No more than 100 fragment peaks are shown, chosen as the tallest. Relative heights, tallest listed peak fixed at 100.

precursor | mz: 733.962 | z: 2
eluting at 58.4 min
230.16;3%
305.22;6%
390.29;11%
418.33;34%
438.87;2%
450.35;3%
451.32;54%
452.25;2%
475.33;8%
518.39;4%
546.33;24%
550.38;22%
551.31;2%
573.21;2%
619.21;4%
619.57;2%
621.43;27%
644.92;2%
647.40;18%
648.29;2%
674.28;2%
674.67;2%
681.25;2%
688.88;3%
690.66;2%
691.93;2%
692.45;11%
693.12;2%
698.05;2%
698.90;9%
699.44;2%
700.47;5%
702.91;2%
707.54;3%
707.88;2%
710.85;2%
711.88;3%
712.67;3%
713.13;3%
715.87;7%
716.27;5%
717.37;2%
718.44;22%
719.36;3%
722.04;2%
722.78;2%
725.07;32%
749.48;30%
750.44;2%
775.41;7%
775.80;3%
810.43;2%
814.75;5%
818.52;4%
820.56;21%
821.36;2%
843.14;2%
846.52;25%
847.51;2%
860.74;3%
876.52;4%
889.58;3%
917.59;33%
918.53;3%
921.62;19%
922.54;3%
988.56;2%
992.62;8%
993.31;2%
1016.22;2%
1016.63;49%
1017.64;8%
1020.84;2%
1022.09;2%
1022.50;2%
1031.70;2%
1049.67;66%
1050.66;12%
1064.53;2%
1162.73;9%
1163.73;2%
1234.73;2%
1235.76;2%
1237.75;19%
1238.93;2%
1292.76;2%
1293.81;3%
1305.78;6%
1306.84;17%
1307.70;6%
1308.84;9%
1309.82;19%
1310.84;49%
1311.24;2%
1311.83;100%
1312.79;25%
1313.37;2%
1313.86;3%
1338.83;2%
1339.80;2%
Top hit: [TMTpro]-IGATAGAAVK[TMTpro] (99%)
PTMs: a TMTpro tag on the N-terminus and a TMTpro tag on K10; Molecular formula: C53[13C]14H117N13[15N]4O18; Theoretical neutral mass: 1465.9114 Da; Matched intensity: 59%; Bonds covered: 9 of 9; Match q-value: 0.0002; Precursor neutral mass: 1465.909 Da; Order taken from the database: none
Fragment assignments: a1 390.29; b1 418.33; y1 451.32; y1 iso1 452.25; b2 475.33; a3 518.39; b3 546.33; y2 550.38; y2 iso1 551.31; y3 621.43; b4 647.40; b4 iso1 648.29; y4 692.45; b5-H2O 700.47; b5 718.44; b5 iso1 719.36; precursor-H2O^2 725.07; y5 749.48; y5 iso1 750.44; b6 775.41; a7 818.52; y6 820.56; y6 iso1 821.36; b7 846.52; b7 iso1 847.51; a8 889.58; b8 917.59; b8 iso1 918.53; y7 921.62; y7 iso1 922.54; y8 992.62; b9 1016.63; b9 iso1 1017.64; y9-H2O 1031.70; y9 1049.67; y9 iso1 1050.66

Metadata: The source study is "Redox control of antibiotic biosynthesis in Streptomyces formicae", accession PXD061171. The sample analysed here came from Streptomyces formicae. Experimental condition: material: whole-cell biomass; medium: SFM agar; time: 5 days growth. The peptides result from digestion with trypsin. Spectra from Orbitrap Eclipse, fragmentation method CID. Fragments were measured at unit resolution, so match them within 0.5 m/z.